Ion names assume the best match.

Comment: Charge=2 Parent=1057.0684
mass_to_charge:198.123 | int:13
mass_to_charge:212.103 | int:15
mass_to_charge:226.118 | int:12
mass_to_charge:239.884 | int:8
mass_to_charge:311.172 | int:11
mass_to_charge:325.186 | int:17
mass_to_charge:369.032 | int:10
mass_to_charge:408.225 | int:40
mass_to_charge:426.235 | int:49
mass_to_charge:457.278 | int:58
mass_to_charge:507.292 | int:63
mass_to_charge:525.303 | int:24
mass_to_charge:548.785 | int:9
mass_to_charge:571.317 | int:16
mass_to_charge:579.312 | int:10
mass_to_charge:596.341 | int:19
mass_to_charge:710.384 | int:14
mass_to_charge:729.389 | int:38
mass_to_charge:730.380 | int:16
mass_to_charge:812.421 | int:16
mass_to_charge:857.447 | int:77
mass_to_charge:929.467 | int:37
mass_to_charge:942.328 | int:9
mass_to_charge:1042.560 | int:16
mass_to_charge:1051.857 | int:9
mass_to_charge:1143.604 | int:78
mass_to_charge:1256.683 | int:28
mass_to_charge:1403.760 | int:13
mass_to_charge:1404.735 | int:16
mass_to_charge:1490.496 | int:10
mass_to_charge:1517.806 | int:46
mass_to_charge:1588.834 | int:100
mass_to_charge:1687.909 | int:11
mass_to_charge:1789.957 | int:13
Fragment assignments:
| m/z | ion |
|---|---|
| 457.278 | y4+ |
| 571.317 | y5+ |
| 729.389 | y7+ |
| 929.467 | y9+ |
| 1042.560 | y10+ |
| 1143.604 | y11+ |
| 1256.683 | y12+ |
| 1403.760 | y13+ |
| 1517.806 | y14+ |
| 1588.834 | y15+ |
| 1687.909 | y16+ |
| 226.118 | b2+ |
| 325.186 | b3+ |
| 426.235 | b4+ |
| 525.303 | b5+ |
| 596.341 | b6+ |
| 710.384 | b7+ |
| 857.447 | b8+ |
| 408.225 | b4-H2O+ |
| 507.292 | b5-H2O+ |
| 198.123 | a2+ |
| 212.103 | internal NP |
| 311.172 | internal PNV |
Possible sequences:
1. (cam)-APVTVANFITLAEGTNPNVK | likely
Neutral mass: 2112.122 Da

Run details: The analysed material came from Flavobacterium johnsoniae. Sample details: strain: CJ1827 (streptomycin-resistant derivative of ATCC 17061); material: cell lysate; medium: Casitone Yeast Extract (CYE); extract: anti-GFP co-immunoprecipitation after DSSO cross-linking. The peptides come from proteins digested with trypsin. Measured on Q Exactive Plus. Note that fragments of known charge are reported as if singly charged.